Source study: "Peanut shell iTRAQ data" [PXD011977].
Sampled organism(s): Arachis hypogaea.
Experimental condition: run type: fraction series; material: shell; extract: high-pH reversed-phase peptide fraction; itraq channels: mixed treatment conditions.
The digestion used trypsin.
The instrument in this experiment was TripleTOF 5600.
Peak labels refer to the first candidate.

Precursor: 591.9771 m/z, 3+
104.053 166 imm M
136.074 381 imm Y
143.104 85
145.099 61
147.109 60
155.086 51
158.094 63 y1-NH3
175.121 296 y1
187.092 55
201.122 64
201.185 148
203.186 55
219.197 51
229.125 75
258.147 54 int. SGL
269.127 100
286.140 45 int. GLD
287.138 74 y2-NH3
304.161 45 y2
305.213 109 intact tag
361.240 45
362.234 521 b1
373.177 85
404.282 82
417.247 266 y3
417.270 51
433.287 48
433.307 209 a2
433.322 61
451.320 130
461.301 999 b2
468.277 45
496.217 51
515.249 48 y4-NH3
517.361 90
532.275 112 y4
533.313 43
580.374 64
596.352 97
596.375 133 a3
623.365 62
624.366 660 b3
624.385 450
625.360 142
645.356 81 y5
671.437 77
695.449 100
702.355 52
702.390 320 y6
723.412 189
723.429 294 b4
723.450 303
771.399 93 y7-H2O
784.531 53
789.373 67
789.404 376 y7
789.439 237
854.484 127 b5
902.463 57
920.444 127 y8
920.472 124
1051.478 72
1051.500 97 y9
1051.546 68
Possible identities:
#1 [iTRAQ8plex]-GVYVMMSGLDLER [99%]
PTMs: an iTRAQ 8-plex tag on the N-terminus
Molecular formula: C70[13C]7H128N19[15N]O23S2
Theoretical neutral mass: 1772.9108 Da
Error: -0.7 ppm
Matched intensity: 60%
Bond coverage: 12 of 12
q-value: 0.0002
Neutral mass: 1772.909 Da